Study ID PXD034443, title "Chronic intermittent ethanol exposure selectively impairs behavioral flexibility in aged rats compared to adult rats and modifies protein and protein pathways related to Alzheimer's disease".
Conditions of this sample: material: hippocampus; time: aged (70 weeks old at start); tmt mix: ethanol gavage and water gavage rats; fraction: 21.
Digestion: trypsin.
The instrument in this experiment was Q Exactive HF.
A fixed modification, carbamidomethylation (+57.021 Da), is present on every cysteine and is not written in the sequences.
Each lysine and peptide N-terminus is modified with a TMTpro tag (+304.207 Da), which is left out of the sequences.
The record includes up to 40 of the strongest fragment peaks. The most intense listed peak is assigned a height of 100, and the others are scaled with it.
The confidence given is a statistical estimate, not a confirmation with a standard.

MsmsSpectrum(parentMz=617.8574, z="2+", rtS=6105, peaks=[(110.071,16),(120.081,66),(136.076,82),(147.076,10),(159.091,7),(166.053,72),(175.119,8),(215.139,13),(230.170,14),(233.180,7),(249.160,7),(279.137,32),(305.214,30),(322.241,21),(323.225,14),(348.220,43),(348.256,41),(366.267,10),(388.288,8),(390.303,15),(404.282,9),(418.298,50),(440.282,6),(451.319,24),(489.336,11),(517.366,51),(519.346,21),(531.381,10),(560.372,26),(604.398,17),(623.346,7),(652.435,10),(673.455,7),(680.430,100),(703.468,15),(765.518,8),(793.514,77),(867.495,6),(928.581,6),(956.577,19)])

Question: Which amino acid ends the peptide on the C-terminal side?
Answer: That is methionine (M).

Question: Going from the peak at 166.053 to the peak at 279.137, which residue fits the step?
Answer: Observed 113.084, residue mass 113.084, matched to leucine or isoleucine (L/I).

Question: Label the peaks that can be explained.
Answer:
| m/z | ion |
|---|---|
| 136.08 | imm Y |
| 166.05 | y1 |
| 215.14 | y2-CH4SO |
| 279.14 | y2 |
| 305.21 | cleaved tag |
| 390.30 | a1 |
| 418.30 | b1 |
| 517.37 | b2 |
| 652.44 | a3 |
| 680.43 | b3 |
| 765.52 | a4 |
| 793.51 | b4 |
| 928.58 | a5 |
| 956.58 | b5 |

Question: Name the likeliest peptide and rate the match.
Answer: LVYLYLM(+15.99) (99%)

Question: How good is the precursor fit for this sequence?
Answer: The m/z calculates to 617.8575, so the error is -0.1 ppm.

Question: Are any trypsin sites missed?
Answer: No.